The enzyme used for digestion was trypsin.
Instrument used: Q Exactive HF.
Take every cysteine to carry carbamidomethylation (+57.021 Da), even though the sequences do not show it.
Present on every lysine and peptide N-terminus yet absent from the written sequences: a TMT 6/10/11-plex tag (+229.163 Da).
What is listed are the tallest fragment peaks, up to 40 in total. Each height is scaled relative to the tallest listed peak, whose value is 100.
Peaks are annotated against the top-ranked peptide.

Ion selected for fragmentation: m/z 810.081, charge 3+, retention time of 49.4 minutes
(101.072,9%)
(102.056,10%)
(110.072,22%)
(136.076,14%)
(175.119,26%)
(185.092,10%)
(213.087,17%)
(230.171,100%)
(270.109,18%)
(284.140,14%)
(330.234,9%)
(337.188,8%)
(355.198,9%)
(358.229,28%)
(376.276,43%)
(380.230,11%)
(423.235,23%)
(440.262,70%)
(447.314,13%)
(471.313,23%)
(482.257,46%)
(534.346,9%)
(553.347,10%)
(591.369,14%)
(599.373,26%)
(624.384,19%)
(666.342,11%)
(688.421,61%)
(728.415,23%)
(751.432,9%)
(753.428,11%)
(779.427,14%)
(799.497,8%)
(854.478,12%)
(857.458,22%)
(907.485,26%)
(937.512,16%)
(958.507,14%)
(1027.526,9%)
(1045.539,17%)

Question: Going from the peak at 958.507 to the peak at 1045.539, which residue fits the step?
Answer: They sit 87.032 apart, and that matches serine (S) (residue mass 87.032).

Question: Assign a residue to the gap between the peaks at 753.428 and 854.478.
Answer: Spacing 101.050 -> threonine (T), residue mass 101.048.

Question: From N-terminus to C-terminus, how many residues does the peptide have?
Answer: Length: 20 residues.

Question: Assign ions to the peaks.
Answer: 175.119 (y1) | 440.262 (y4) | 553.347 (y5) | 624.384 (y6) | 753.428 (y7) | 854.478 (y8) | 358.229 (b1) | 471.313 (b2) | 599.373 (b3) | 728.415 (b4) | 857.458 (b5) | 958.507 (b6) | 1045.539 (b7) | 423.235 (y4-NH3) | 937.512 (y9-CH4SO) | 1027.526 (b7-H2O) | 330.234 (a1) | 270.109 (int PDG) | 101.072 (imm Q) | 102.056 (imm E) | 230.171 (tag ion)

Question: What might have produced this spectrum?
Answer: QLQEETSPDGIM(+15.99)TEALPPAR
ID confidence: very high

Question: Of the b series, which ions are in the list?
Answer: b1, b2, b3, b4, b5, b6 and b7.

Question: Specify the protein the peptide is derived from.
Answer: NADH dehydrogenase [ubiquinone] 1 beta subcomplex subunit 9 (Ndufb9, Q9CQJ8), residues 139 to 158.

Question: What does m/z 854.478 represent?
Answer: The ion y8 accounts for m/z 854.478: the last 8 residues (TEALPPAR), charge 1+.